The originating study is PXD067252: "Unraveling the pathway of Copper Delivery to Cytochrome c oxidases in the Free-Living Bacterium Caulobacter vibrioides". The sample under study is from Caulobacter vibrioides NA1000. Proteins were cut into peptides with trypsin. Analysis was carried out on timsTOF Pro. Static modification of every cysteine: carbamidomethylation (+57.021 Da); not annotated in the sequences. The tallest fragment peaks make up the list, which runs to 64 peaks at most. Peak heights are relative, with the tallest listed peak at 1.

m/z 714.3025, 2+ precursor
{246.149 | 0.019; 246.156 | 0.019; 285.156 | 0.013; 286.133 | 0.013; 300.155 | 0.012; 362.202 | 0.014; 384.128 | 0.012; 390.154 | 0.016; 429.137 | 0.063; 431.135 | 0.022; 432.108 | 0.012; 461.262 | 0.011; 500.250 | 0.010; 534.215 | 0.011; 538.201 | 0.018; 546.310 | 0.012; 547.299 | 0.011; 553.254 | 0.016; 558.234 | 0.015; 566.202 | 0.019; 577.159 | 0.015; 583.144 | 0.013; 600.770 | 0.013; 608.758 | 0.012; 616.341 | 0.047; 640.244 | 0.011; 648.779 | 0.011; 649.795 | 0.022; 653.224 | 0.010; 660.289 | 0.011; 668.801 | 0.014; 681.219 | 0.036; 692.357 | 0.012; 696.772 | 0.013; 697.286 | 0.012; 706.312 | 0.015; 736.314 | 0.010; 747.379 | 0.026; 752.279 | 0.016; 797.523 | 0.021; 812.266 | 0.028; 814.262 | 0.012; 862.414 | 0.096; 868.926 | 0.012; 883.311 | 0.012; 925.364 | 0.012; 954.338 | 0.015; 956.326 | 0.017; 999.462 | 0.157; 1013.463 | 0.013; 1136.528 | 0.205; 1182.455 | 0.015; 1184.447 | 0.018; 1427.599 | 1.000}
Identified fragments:
precursor	1427.599
y10	1136.528
y9	999.462
y8	862.414
b3	429.137
y6	616.341
b5	681.219
b6	812.266
y7	747.379
b4	566.202
y2	246.156
a4	538.201
int. HHD	390.154
b10	1182.455
b8	954.338
b7	883.311
y6-NH3++	300.155
y11++	648.779
b9++	534.215
Rank 1: MCHHDMAAIDAR
Est. probability: 0.99
Formula: C56H90N20O18S3
Calculated mass: 1426.5904 Da
Explained intensity: 79%
Backbone bonds with an ion: 10 of 11
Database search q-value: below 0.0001
Source protein: Ubiquinol oxidase subunit 2 (qoxA, A0A0H3C994)
Residues: 297-308
Observed mass: 1426.590 Da